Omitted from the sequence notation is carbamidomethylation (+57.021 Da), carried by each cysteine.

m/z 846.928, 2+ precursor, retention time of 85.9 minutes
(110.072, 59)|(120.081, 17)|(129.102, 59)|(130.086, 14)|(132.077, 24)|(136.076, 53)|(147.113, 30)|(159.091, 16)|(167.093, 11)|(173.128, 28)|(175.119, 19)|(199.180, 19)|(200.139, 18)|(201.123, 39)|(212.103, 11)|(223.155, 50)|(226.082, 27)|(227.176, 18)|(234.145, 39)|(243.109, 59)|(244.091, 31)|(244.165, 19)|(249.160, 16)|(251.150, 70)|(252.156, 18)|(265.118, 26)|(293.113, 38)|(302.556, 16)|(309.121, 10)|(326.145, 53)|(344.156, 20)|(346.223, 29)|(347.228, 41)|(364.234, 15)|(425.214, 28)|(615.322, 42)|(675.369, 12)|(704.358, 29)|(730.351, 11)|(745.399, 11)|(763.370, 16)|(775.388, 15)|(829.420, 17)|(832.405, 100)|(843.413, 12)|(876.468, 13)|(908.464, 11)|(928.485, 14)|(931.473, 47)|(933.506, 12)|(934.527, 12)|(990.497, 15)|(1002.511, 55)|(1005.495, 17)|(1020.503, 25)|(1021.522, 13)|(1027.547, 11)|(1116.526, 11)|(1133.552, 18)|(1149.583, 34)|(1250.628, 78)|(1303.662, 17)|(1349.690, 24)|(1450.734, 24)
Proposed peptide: NQTVTFAVGAGNFGGPR
Estimated probability: 99%
Modifications: none; Theoretical neutral mass: 1691.8380 Da; Intensity explained: 35%; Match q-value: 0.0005; From protein: Peroxisomal multifunctional enzyme type 2 (GEV33_008911, A0A8J6H888); Position in protein: 389-405; Neutral mass: 1691.841 Da; Order not shown by the fragments: N1-Q2, A10-P16
What each peak is: y1 = 175.119 | y8 = 775.388 | y9 = 832.405 | y10 = 931.473 | y11 = 1002.511 | y12 = 1149.583 | y13 = 1250.628 | y14 = 1349.690 | y15 = 1450.734 | b2 = 243.109 | b3 = 344.156 | b2-NH3 = 226.082 | b3-H2O = 326.145 | b4-H2O = 425.214 | internal GGP = 212.103 | imm. F = 120.081
Probably mixed in: YEVGLQEINQYNPK (2+), giving y1 = 147.113 | y2 = 244.165 | b2 = 293.113 | y6 = 763.370 | y8 = 1005.495 | y9 = 1133.552 | y11 = 1303.662

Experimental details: Sample: Tenebrio molitor. Sample details: material: ovary; time: 1 days post-eclosion. The peptides result from digestion with trypsin. Data were collected with HCD fragmentation on Q Exactive HF.